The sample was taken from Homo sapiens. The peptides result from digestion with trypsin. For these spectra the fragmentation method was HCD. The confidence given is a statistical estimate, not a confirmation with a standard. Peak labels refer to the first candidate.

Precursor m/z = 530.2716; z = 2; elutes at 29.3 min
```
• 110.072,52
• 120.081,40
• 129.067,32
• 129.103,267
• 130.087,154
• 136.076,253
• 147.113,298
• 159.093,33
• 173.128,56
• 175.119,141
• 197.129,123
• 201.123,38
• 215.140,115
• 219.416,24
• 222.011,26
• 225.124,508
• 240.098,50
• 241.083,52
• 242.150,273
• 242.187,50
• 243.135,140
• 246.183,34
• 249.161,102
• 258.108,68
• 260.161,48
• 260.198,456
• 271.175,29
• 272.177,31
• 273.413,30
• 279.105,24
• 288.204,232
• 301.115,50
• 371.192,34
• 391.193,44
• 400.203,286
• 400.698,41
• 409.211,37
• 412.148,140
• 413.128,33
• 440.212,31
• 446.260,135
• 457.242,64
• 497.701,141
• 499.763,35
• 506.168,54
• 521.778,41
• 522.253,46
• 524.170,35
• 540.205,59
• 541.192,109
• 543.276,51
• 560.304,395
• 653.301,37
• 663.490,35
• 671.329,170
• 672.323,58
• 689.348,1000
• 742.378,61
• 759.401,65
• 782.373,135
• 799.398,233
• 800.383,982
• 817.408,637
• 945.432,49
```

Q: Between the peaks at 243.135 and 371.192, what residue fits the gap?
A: The match is glutamine (Q): gap 128.057, residue mass 128.059.

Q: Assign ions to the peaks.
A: 689.348 y6+, 800.383 y7-NH3+, 817.408 y7+, 225.124 b2-H2O+, 260.198 y2+, 560.304 y5+, 147.113 y1+, 400.203 y7-H2O++, 242.150 internal IQ, 129.103 y1-H2O+, 799.398 y7-H2O+, 130.087 y1-NH3+, 243.135 b2+, 446.260 y4+, 215.140 a2+, 258.108 internal QE, 672.323 y6-NH3+, 543.276 y5-NH3+, 301.115 internal ENG, 240.098 internal QE-H2O, 242.187 y2-H2O+, 400.698 y7-NH3++, 409.211 y7++, 371.192 b3+

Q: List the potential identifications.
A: [Acetyl]-SIQENGELK [0.99]

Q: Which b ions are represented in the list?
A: b2 and b3.